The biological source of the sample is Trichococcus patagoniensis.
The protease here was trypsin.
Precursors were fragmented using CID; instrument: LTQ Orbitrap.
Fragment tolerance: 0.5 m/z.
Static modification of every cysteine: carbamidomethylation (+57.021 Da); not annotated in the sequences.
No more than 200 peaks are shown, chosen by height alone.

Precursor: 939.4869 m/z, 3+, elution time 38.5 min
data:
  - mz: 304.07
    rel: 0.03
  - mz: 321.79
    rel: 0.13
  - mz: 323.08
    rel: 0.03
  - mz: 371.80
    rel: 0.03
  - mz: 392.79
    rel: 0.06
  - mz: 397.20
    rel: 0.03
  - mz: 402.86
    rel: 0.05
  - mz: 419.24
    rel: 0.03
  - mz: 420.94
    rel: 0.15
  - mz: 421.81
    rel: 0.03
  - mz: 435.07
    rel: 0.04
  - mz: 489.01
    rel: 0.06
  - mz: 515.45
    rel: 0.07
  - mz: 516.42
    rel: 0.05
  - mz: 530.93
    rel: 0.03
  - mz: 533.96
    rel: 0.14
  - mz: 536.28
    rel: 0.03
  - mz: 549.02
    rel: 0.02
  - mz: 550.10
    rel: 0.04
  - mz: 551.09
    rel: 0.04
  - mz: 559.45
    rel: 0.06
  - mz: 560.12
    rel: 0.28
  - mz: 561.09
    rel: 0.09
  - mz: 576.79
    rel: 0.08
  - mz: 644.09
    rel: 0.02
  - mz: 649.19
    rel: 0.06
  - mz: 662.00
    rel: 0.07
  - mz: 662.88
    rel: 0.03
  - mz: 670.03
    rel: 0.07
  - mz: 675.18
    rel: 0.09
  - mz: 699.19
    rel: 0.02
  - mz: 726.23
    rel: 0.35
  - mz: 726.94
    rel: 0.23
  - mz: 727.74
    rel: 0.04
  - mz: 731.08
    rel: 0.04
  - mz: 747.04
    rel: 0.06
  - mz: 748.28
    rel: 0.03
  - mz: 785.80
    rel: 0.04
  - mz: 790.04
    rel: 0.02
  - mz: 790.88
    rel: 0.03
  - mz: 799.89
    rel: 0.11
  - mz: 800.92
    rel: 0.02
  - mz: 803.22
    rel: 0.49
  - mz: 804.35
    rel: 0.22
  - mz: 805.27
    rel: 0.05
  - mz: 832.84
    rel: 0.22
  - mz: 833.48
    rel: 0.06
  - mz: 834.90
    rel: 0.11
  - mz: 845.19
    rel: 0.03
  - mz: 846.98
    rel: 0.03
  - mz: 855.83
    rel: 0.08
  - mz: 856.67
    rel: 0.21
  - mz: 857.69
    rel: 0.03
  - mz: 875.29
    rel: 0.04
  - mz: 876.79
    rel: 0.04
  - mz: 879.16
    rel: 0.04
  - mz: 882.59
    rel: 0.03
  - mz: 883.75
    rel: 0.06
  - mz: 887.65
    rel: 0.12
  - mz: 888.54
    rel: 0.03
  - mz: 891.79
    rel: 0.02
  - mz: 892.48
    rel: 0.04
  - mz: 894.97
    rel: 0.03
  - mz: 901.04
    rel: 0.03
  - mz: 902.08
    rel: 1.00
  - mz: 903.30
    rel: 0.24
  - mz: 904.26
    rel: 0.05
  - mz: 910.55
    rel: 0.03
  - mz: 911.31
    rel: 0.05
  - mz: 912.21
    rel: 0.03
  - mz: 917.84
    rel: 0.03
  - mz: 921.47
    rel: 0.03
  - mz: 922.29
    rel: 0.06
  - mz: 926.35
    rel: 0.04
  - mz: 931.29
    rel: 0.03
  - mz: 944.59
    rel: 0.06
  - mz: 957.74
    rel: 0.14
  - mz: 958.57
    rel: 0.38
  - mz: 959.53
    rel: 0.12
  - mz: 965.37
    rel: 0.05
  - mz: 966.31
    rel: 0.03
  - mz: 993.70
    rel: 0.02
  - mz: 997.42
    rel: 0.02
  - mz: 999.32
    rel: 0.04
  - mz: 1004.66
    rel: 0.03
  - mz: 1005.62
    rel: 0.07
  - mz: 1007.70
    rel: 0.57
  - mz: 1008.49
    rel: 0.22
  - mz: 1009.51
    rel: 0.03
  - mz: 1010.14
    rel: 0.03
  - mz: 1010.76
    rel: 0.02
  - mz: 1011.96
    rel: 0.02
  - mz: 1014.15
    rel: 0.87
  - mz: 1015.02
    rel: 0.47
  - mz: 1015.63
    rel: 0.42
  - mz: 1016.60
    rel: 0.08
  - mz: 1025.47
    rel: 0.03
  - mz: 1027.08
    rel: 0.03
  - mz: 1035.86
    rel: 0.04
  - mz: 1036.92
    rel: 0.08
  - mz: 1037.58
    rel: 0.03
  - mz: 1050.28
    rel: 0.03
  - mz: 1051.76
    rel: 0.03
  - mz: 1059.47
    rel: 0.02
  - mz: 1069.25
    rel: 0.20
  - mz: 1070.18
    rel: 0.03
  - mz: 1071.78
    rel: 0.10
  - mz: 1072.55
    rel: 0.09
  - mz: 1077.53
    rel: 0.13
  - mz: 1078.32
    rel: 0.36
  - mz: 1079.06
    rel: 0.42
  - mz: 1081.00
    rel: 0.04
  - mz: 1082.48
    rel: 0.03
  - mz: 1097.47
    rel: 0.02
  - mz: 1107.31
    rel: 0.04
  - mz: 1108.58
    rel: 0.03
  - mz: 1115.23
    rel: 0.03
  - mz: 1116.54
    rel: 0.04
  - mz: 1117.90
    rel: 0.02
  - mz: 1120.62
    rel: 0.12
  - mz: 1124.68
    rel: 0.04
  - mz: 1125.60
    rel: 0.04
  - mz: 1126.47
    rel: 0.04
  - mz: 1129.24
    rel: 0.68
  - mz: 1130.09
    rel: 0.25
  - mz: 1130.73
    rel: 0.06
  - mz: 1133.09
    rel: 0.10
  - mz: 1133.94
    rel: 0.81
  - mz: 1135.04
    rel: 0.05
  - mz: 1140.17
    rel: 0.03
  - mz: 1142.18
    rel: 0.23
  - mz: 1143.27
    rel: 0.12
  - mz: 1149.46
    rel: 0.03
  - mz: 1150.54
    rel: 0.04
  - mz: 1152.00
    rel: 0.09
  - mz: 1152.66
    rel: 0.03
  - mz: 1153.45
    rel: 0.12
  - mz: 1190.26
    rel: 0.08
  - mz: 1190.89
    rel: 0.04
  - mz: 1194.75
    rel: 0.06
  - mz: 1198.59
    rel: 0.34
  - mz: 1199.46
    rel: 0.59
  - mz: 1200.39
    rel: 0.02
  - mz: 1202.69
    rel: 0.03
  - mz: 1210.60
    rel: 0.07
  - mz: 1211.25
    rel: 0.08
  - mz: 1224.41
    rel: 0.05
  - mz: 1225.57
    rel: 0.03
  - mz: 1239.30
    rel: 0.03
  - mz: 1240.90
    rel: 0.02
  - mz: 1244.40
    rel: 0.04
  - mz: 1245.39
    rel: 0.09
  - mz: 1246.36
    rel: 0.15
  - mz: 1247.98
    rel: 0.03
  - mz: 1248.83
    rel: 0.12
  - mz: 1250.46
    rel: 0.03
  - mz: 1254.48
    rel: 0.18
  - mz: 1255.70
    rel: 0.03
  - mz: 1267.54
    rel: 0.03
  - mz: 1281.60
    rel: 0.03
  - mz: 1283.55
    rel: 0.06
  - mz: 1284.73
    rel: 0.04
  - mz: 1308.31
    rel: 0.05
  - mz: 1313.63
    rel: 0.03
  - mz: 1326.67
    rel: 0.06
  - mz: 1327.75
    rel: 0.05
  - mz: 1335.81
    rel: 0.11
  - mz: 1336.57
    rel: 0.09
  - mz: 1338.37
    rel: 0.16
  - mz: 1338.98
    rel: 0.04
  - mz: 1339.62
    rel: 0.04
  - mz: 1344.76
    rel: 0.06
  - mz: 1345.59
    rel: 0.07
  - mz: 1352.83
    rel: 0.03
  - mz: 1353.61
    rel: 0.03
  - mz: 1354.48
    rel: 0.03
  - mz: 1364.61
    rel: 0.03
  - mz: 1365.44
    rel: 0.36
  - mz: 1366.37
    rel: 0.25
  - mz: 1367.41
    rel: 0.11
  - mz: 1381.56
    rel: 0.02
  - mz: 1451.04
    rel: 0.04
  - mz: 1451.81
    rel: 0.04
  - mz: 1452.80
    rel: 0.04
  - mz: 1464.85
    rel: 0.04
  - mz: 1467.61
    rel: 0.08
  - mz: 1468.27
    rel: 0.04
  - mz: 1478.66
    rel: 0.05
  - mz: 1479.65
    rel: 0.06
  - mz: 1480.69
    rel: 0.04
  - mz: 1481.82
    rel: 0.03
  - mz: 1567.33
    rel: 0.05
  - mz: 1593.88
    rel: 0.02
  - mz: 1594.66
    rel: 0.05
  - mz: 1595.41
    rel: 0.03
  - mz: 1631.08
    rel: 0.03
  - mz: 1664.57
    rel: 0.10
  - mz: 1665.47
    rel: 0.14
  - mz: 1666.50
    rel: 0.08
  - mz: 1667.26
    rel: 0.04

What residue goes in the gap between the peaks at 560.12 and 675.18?
It works out to 115.06, which fits aspartate (D) (residue mass 115.03).

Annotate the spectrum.
560.12 [y4], 675.18 [y5], 803.22 [y7], 902.08 [y8], 1015.63 [y9], 576.79 [y10^2+], 1338.37 [y12], 726.23 [y13^2+], 1014.15 [y18^2+], 1078.32 [y19^2+], 1142.18 [y20^2+], 1198.59 [y21^2+], 321.79 [b3], 420.94 [b4], 533.96 [b5], 1149.46 [b10], 1250.46 [b11], 1478.66 [b13], 1664.57 [b15], 832.84 [b15^2+], 957.74 [b17^2+], 1007.70 [b18^2+], 1071.78 [b20^2+], 1129.24 [b21^2+], 1254.48 [b23^2+], 1335.81 [b24^2+], 1133.09 [y20-H2O^2+], 1245.39 [b23-NH3^2+ or b23-H2O^2+], 1365.44 [b12 or y24^2+], 421.81 [b4 iso1], 561.09 [y4 iso1], 804.35 [y7 iso1], 1016.60 [y9 iso1]

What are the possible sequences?
SYAVLQKPYVTDLGEHLVGADYSYK (firm, 99%)

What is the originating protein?
Oligopeptide transport system substrate-binding protein (C8U37_10833, A0A2T5IKW5), residues 523 to 547.